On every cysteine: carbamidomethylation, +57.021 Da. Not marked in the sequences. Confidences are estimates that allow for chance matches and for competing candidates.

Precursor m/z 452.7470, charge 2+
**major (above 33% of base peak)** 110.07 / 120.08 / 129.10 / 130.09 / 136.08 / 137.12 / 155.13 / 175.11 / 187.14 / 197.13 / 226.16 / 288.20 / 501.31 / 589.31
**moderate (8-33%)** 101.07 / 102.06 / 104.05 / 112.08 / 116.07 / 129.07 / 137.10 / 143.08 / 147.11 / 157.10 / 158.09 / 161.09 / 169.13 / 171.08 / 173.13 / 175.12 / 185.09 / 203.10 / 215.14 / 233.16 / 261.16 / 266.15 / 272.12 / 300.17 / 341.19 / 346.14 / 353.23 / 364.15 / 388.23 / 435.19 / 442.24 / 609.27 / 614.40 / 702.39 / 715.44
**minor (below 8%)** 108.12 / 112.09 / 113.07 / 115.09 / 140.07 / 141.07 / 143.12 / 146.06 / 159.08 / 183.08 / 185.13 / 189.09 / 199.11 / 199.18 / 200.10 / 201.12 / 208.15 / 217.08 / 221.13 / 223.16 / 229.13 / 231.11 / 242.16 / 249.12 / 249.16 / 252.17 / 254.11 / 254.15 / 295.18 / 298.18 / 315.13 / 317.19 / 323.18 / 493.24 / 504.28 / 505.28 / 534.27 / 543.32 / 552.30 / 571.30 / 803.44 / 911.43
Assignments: y1 +K[Label:13C(6)15N(2)] 155.13 | y2 +A 226.16 | y3 +D 341.19 | y4 +T 442.24 | y5 +F 589.31 | y6 +I 702.39 | y7 +T 803.44 | b2 +TT 203.10 | y1-H2O 137.12 | y2-H2O 208.15 | y3-H2O 323.18 | y5-H2O 571.30 | b2-H2O 185.09 | b3-H2O 298.18 | a2 175.11 | int FTD-H2O 346.14 | int FTD 364.15 | int FTDA 435.19 | immonium F 120.08
Likeliest peptide: TTIFTDAK[Label:13C(6)15N(2)] - secure, 99%
Formula: C34[13C]6H65N7[15N]2O14 | Mass error: +0.2 ppm | Source protein: Elongin-B (ELOB, Q15370) | Residues: 12-19 | Taxon: Homo sapiens | Precursor neutral mass: 903.479 Da

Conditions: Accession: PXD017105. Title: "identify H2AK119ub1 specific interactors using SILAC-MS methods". The specimen is from Homo sapiens. Experimental condition: strain: HEK293T; material: nuclear extract pull-down; extract: mononucleosome pull-down, in-gel digest; bait: H2AK119ub1 mononucleosome and unmodified H2A mononucleosome mixed. Digestion was done with trypsin. Mass spectrometer: Q Exactive. Fragmentation method: HCD.